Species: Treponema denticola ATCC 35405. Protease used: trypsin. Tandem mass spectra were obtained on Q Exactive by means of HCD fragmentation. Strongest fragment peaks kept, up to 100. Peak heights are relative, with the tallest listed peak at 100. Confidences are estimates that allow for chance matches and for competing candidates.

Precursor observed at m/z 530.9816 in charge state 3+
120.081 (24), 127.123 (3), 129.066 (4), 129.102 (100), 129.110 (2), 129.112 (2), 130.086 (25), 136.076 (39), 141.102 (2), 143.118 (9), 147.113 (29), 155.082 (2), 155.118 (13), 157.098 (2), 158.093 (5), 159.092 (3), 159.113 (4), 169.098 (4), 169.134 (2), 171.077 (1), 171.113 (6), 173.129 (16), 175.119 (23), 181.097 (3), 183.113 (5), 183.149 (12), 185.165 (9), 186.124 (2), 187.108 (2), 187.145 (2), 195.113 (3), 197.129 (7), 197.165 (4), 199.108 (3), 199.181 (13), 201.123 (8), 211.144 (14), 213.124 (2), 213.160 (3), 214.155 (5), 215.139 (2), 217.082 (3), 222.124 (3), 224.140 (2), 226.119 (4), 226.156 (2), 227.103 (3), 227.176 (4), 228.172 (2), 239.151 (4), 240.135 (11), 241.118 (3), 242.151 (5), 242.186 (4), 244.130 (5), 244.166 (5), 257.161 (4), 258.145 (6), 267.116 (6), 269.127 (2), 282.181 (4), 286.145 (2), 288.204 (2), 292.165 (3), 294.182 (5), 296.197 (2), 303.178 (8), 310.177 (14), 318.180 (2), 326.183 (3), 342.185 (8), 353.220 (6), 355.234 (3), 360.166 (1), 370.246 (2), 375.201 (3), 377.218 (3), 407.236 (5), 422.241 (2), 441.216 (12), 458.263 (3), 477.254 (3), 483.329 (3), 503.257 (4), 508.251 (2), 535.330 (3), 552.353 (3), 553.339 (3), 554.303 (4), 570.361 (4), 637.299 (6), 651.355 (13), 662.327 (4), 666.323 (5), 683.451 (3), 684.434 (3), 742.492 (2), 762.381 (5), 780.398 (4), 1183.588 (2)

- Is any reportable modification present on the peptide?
  No, none to report.

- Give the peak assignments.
  y1 at 147.113, y2 at 310.177, y3 at 441.216, y4 at 554.303, y5 at 651.355, y5²⁺ at 326.183, y6 at 780.398, b2 at 257.161, b3 at 370.246, b4 at 483.329, b5 at 570.361, b6 at 683.451, y1-H2O at 129.102, y1-NH3 at 130.086, y2-H2O at 292.165, y6-H2O at 762.381, b2-H2O at 239.151, b2-NH3 at 240.135, b2-H2O²⁺ at 120.081, b3-NH3 at 353.220, b5-H2O at 552.353, b5-NH3 at 553.339, int. PIM at 342.185, int. QLI at 355.234, int. SIKE at 458.263, imm(Y) at 136.076

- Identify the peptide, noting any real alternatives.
  KQLISIKEPIMYK [very high, 99%]

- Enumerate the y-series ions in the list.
  y1, y2, y3, y4, y5 and y6.

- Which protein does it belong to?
  PASTA domain protein (TDE_1643, Q73M66), residues 140 to 152.